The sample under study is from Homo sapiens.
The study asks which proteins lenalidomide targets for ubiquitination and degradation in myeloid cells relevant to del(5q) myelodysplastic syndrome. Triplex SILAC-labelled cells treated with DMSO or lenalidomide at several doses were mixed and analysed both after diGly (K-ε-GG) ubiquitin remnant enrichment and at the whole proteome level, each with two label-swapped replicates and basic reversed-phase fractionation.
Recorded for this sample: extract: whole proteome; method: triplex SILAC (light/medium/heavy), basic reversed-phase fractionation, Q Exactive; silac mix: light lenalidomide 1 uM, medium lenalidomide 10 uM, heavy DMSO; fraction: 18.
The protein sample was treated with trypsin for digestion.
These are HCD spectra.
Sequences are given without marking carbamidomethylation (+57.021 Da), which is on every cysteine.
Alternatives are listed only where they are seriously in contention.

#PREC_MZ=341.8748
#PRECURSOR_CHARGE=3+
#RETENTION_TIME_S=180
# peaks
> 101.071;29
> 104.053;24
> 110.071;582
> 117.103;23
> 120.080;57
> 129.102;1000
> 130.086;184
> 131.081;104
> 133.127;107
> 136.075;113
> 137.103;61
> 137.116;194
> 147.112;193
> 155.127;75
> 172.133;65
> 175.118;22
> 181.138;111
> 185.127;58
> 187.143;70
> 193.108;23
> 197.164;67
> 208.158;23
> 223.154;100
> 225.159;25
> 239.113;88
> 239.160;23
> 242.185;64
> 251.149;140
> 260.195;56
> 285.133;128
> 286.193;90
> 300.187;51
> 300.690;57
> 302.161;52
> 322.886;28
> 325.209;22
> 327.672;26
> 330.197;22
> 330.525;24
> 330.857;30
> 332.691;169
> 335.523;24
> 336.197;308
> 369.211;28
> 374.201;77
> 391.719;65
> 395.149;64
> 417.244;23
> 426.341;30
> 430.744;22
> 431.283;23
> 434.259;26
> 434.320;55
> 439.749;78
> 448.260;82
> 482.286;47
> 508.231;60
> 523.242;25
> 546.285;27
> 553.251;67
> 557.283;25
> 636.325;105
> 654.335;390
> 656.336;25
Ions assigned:
m/z 110.071: immonium H
m/z 129.102: y1-H2O
m/z 130.086: y1-NH3
m/z 147.112: y1
m/z 225.159: b2-NH3
m/z 242.185: b2
m/z 260.195: y2
m/z 327.672: y5++
m/z 336.197: prec-NH3+++
m/z 374.201: b6-NH3++
m/z 391.719: y6++
m/z 395.149: internal PCH
m/z 430.744: b7-NH3++
m/z 439.749: y7-NH3++
m/z 448.260: y7++
m/z 508.231: internal PCHL
m/z 523.242: internal KPCH
m/z 557.283: y4
m/z 654.335: y5
Proposed peptides:
  KLKPCHLK (99%)
Formula: C46H82N14O10S
Error: -3.3 ppm
Bonds covered: 6 of 7
Protein match: Tetratricopeptide repeat protein 4 (TTC4, O95801)
Location: 145-152
Organism: Homo sapiens
Order not shown by the fragments: C5-H6